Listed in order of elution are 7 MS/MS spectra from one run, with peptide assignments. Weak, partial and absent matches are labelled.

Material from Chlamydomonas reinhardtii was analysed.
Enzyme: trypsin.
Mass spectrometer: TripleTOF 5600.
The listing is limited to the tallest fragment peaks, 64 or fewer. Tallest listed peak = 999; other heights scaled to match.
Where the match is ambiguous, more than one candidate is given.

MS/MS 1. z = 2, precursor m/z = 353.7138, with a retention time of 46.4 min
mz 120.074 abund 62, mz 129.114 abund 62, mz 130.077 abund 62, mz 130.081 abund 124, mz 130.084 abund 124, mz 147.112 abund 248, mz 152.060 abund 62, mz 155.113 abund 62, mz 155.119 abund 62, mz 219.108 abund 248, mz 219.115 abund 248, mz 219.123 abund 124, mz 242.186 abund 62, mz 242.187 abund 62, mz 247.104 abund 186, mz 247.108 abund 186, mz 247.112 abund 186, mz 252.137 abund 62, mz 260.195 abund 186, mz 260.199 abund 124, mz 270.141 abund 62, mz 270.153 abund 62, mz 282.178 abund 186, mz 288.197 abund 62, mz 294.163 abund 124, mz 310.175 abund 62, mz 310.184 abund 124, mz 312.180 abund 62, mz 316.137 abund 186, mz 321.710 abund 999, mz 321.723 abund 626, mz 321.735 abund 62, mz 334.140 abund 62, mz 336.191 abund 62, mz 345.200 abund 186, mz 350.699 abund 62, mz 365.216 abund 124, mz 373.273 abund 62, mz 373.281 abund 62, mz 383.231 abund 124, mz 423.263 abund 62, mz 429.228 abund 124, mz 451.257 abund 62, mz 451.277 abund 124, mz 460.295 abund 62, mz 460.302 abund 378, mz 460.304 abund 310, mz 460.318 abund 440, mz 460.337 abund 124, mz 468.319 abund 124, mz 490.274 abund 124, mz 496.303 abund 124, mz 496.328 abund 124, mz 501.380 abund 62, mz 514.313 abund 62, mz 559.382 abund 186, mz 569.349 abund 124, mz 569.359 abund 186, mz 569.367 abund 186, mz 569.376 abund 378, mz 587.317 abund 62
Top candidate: no reliable match
Neutral mass: 705.413 Da

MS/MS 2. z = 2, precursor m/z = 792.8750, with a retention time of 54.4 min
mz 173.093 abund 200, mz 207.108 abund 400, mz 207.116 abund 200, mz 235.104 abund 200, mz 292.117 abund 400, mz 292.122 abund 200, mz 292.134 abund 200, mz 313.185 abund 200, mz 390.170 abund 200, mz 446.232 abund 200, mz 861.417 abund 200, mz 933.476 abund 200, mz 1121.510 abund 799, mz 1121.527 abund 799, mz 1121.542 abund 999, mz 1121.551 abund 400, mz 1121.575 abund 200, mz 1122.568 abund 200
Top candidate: SFGATPYESNADVAR
Confidence: fair
Neutral mass: 1583.735 Da
Assigned peaks:
| m/z | ion |
|---|---|
| 1121.527 | y10+ |
| 207.116 | a2+ |
| 235.104 | b2+ |
| 292.134 | b3+ |
| 861.417 | y8+ |

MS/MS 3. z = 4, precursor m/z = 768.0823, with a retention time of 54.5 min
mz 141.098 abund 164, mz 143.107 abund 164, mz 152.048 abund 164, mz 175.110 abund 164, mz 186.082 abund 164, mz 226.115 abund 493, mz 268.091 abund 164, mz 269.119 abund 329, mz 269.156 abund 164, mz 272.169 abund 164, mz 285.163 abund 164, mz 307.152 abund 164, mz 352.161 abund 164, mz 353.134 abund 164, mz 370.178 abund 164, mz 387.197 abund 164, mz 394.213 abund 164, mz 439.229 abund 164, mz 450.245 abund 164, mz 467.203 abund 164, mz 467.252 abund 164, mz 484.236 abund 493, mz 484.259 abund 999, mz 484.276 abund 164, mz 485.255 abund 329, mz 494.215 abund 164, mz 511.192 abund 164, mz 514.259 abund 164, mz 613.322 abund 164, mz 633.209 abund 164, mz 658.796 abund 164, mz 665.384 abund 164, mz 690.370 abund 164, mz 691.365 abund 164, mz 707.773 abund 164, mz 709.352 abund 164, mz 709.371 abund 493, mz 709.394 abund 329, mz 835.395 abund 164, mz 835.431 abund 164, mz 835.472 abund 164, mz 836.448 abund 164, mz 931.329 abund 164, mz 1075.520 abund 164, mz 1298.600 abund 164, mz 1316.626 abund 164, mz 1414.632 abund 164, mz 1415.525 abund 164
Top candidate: no peptide assigned
Neutral mass: 3068.300 Da

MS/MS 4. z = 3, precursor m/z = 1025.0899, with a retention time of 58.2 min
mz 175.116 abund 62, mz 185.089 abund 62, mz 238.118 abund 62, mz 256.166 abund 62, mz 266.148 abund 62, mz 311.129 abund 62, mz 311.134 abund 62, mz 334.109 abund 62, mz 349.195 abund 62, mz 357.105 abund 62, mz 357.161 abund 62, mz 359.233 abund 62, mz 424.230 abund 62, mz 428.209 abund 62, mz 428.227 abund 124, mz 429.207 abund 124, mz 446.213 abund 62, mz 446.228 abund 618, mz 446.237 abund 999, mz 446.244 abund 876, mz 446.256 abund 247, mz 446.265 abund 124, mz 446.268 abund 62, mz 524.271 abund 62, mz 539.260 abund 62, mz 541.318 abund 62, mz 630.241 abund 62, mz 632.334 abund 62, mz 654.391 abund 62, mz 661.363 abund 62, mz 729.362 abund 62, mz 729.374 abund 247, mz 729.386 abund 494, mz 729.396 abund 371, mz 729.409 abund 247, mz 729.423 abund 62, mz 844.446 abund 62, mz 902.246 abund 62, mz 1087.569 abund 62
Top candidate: LVEQALDAM[Oxidation]GDEDS[Phospho]GDEDGDADPSVPSSR
Confidence: tentative
Neutral mass: 3072.248 Da
Assigned peaks:
| m/z | ion |
|---|---|
| 446.237 | y4+ |
| 729.386 | y7+ |
| 428.227 | y4-H2O+ |
| 429.207 | y4-NH3+ |
| 175.116 | y1+ |
| 334.109 | internal DAM[Oxidation] |
| 428.209 | internal VEQA |
| 524.271 | b5-NH3+ |
| 632.334 | y6+ |
| 654.391 | b6+ |

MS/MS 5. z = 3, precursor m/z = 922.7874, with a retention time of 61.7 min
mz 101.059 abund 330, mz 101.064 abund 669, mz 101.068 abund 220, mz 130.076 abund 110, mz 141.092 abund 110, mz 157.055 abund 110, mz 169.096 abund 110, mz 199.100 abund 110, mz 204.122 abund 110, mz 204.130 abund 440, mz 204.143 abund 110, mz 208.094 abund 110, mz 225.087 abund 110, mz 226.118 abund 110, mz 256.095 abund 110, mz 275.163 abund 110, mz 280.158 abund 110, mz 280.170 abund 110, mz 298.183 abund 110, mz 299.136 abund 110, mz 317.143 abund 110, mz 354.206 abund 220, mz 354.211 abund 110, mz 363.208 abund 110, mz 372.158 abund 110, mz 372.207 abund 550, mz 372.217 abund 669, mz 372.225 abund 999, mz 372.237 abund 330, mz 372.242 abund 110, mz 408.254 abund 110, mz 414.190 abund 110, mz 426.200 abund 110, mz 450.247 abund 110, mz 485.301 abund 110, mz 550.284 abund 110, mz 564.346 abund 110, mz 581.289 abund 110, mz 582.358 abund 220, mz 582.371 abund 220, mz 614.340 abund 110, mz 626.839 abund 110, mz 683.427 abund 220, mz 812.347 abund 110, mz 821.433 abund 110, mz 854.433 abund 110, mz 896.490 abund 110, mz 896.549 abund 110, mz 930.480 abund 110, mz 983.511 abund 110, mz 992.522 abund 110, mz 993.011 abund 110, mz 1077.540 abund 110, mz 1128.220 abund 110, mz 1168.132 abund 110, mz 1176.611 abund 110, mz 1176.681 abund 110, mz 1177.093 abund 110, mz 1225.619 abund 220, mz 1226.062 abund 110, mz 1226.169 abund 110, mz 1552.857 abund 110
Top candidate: TSQPT[Phospho]VASGSISHQDLYSGSTPLPAGK
Confidence: speculative
Alternative assignments: TSQPTVAS[Phospho]GSISHQDLYSGSTPLPAGK (speculative); TSQPTVASGSISHQDLYS[Phospho]GSTPLPAGK (speculative); TSQPTVASGSIS[Phospho]HQDLYSGSTPLPAGK (speculative)
The peaks do not settle the modification site.
Neutral mass: 2765.340 Da
Assigned peaks for the leading candidate:
| m/z | ion |
|---|---|
| 372.225 | y4+ |
| 204.130 | y2+ |
| 582.358 | y6+ |
| 275.163 | y3+ |
| 299.136 | b3-H2O+ |
| 317.143 | b3+ |
| 354.211 | y4-H2O+ |
| 414.190 | b4+ |
| 485.301 | y5+ |
| 896.490 | y10-H2O+ |
| 1077.540 | y11+ |
| 1176.611 | y24-H3PO4++ |

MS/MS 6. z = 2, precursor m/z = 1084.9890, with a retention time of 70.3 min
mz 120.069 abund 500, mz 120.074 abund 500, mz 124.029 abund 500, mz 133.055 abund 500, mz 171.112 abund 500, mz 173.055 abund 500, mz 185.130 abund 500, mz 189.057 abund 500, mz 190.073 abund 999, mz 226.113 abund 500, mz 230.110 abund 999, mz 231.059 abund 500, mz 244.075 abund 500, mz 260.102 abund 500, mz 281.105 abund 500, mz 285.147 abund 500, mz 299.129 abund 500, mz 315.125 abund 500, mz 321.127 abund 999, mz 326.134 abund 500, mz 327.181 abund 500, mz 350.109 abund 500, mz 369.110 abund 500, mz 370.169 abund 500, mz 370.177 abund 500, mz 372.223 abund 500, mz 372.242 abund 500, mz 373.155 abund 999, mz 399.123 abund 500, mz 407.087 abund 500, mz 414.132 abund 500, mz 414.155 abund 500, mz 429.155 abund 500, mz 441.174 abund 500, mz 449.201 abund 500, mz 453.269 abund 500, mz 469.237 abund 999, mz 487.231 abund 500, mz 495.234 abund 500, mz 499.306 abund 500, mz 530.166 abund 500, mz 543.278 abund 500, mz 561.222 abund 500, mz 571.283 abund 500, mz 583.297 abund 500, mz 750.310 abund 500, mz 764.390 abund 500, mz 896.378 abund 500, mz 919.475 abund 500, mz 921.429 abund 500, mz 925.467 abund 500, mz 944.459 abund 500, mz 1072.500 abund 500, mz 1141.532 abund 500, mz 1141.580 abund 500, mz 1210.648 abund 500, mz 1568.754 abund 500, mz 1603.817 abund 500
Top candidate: no peptide assigned
Neutral mass: 2167.963 Da

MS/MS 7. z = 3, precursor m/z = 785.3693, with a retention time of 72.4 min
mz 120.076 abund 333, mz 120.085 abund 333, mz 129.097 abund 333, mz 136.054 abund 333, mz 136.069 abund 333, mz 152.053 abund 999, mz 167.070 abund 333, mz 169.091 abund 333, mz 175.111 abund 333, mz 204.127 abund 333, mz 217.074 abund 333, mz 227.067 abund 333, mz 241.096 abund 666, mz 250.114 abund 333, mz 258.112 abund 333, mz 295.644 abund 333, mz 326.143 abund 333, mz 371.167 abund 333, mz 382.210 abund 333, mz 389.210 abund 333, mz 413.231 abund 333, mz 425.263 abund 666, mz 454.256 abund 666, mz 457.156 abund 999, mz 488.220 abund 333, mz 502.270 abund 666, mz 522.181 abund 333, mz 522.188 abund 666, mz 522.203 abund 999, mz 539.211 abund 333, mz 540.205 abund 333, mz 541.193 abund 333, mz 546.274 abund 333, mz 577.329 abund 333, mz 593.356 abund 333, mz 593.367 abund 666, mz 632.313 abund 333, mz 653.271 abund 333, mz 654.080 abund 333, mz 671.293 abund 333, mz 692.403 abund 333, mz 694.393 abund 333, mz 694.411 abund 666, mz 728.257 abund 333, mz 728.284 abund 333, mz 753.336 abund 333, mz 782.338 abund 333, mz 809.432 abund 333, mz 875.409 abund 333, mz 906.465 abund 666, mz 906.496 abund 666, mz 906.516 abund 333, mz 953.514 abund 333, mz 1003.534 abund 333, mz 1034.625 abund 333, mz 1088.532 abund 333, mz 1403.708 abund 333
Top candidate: QEDTTLFGYES[Phospho]PPDTPALHR
Confidence: fair
Alternative assignments: QEDTTLFGY[Phospho]ESPPDTPALHR (speculative)
The peaks do not settle the modification site.
Neutral mass: 2353.086 Da
Assigned peaks for the leading candidate:
| m/z | ion |
|---|---|
| 457.156 | b4-NH3+ |
| 425.263 | y3+ |
| 502.270 | y9++ |
| 906.465 | y8+ |
| 258.112 | b2+ |
| 593.356 | y5+ |
| 671.293 | b6-NH3+ |
| 694.393 | y6+ |
| 809.432 | y7+ |
| 1003.534 | y9+ |